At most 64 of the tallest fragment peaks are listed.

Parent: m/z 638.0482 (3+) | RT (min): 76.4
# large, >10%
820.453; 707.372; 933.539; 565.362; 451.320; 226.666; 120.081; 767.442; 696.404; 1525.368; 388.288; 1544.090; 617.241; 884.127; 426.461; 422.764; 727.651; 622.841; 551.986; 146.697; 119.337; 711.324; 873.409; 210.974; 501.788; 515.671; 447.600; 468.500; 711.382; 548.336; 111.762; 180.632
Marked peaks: {"y1+ +K(tmtpro)": 451.32, "y2+ +N": 565.36, "y3+ +M": 696.40, "y4+ +A": 767.44, "b4+": 707.37, "b5+ +L": 820.45, "b6+ +L": 933.54, "y2-NH3+": 548.34}
Putative IDs:
* (tmtpro)-VMDGLLVIAMNK(tmtpro) | almost certain
Mods: a TMTpro tag on the N-terminus and a TMTpro tag on K12 | Formula: C73[13C]14H152N16[15N]4O22S2 | Share of listed intensity explained: 47% | Bond coverage: 7 of 11 | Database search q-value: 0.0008 | From protein: Exosome complex component RRP45 (EXOSC9, Q06265) | Species: Homo sapiens | Order not shown by the fragments: V1-G4, V7-I8

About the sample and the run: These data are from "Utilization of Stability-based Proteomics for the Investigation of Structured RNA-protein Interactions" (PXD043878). The sample was obtained from Homo sapiens. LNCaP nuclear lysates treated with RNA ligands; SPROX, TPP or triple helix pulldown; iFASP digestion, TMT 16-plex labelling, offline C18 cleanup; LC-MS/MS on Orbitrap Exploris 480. Sample details: strain: LNCaP; material: nuclear lysate. The peptides come from proteins digested with trypsin. Instrument = Orbitrap Exploris 480; fragmentation = HCD.